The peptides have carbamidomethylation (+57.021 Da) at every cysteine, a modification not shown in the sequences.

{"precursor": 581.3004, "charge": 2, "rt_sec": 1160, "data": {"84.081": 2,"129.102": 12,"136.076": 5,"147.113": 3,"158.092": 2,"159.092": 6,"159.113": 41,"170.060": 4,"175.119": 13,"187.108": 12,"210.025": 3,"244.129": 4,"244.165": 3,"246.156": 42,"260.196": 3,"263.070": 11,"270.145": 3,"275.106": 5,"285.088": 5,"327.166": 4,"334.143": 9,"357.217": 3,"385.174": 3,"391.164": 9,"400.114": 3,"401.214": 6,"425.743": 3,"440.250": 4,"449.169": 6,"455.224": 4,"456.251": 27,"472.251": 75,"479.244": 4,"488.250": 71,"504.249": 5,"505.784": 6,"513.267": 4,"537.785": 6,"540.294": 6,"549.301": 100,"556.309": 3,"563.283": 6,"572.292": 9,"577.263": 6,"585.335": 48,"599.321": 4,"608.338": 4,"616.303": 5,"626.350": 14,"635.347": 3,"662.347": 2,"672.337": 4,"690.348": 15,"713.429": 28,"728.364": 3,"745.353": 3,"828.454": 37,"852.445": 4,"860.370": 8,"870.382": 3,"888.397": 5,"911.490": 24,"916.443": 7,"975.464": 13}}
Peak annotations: {"y1 +R": 175.119, "y2 +A": 246.156, "y4 +PE": 472.251, "y5 +L": 585.335, "y6 +K": 713.429, "y6^2+": 357.217, "y7 +D": 828.454, "y8^2+ +M(ox)": 488.250, "y9^2+ +V": 537.785, "b2 +SV": 187.108, "b3 +M(ox)": 334.143, "b4 +D": 449.169, "b5 +K": 577.263, "b6 +L": 690.348, "b8 +PE": 916.443, "y1-17": 158.092, "y4-17": 455.224, "y8-64": 911.490, "y8-64^2+": 456.251, "y8-18^2+": 479.244, "y9-64^2+": 505.784, "b3-64": 270.145, "b4-64": 385.174, "b5-64": 513.267, "b6-64": 626.350, "b6-18": 672.337, "b8-64": 852.445, "a2": 159.113, "precursor-64^2+": 549.301, "precursor-18^2+": 572.292, "internal DK": 244.129, "internal M(ox)D": 263.070, "internal M(ox)DK": 391.164, "internal M(ox)DKL": 504.249, "K-17 immonium": 84.081}
Candidate peptides:
1. SVM(ox)DKLPEAR 0.99
PTMs: oxidation on M3; Backbone bonds with an ion: 8 of 9; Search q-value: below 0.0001; Source protein: Sulfoquinovosyl transferase sqd2 (KIW84_076735, A0A9D4VZ11); Protein positions: 340-349; Protein's organism: Pisum sativum

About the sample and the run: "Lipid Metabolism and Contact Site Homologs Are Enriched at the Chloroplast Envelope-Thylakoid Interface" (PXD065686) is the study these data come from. The sample analysed here came from Lathyrus oleraceus. Experimental condition: material: chloroplast membrane fraction; extract: sucrose gradient membrane fraction, in-gel tryptic digest. Cleavage enzyme: trypsin. Source instrument: Orbitrap Eclipse.